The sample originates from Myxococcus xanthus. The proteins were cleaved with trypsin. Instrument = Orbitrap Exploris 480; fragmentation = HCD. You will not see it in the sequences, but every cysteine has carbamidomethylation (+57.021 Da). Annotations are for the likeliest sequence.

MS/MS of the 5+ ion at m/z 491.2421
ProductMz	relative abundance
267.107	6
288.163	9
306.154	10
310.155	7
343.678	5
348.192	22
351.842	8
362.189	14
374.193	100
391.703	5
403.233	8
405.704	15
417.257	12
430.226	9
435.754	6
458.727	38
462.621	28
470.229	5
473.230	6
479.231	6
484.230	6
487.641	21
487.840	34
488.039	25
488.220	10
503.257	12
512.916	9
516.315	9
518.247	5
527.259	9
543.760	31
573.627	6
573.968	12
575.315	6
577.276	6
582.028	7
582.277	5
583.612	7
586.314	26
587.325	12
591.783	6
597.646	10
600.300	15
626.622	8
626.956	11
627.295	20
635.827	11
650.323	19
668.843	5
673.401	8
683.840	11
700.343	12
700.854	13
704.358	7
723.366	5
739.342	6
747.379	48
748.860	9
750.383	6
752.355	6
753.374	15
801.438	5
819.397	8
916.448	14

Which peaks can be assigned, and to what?
y3 +NRK (417.257) | y5 +SA (575.315) | y5^2+ (288.163) | y6 +E (704.358) | y7 +D (819.397) | y8 +P (916.448) | y8^2+ (458.727) | y8^3+ (306.154) | y9^2+ +H (527.259) | y9^3+ (351.842) | y10^2+ +E (591.783) | y11^2+ +A (627.295) | y12^2+ +L (683.840) | y15^3+ +SFE (577.276) | b3 +RIC (430.226) | b5 +VG (586.314) | b6 +H (723.366) | b6^2+ (362.189) | b7^2+ +S (405.704) | b8^2+ +F (479.231) | b9^2+ +E (543.760) | b10^2+ +L (600.300) | b11^2+ +A (635.827) | b12^2+ +E (700.343) | b13^3+ +H (512.916) | b15^3+ +PD (583.612) | b16^3+ +E (626.622) | y6-H2O^2+ (343.678) | y9-H2O^2+ (518.247) | y13-H2O^2+ (739.342) | b8-H2O^2+ (470.229) | parent-H2O^5+ (487.641) | parent-NH3^5+ (487.840) | internal EH (267.107) | parent-NH3^5+ isotope (488.039) | b16^3+ isotope (626.956)

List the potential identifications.
RICVGHSFELAEHPDESANRK, 0.99

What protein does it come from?
Rhs element Vgr family protein (MXAN_4800, Q1D312), residues 302 to 322.

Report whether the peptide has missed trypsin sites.
2 (after R1 and R20).

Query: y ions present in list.
y3, y5, y6, y7, y8, y9, y10, y11, y12 and y15.